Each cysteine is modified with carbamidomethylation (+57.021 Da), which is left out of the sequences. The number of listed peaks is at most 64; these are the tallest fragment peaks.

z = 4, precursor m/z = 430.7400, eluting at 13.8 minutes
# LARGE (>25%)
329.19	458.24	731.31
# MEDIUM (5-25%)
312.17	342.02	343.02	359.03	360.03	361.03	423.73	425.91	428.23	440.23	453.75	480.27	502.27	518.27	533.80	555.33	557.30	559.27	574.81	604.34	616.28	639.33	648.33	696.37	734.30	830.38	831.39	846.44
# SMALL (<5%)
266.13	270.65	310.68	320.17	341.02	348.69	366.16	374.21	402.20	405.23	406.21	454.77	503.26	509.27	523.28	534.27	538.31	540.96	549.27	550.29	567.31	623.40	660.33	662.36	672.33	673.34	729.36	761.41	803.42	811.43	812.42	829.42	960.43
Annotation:
ion	m/z
y7^2	423.73
y8^2	480.27
y14^3	540.96
b10-NH3^2	550.29
y5	604.34
b6	648.33
y12^2	696.37
b7	761.41
y7-NH3	829.42
y7	846.44
Proposed peptides:
1. VTKGDFIINQSNQKK | 0.90
Modifications: none; Molecular formula: C75H126N22O24; Calculated monoisotopic mass: 1718.9315 Da; Mass error: -0.4 ppm; Bond coverage: 6 of 14; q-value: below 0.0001; Protein: Elongation factor G 1 (fusA1, Q1D9P5); Species: Myxococcus xanthus; Order taken from the database: T2-K3, G4-F6, N9-Q10, S11-K15
Likely interfering peptide: GRVDMGDVEPGR, charge 3, m/z 429.87; its peaks: y3 329.19, b4 428.23, y4 458.24, y5 557.30, y7 729.36, b7 731.31, b8 830.38

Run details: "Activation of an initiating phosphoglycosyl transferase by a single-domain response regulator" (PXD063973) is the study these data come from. The sample material stems from Myxococcus xanthus DK 1622. Sample details: strain: DK1622 background; material: cells. Protein digestion was performed with trypsin. For these measurements the instrument was Orbitrap Exploris 480 and fragmentation was done by HCD.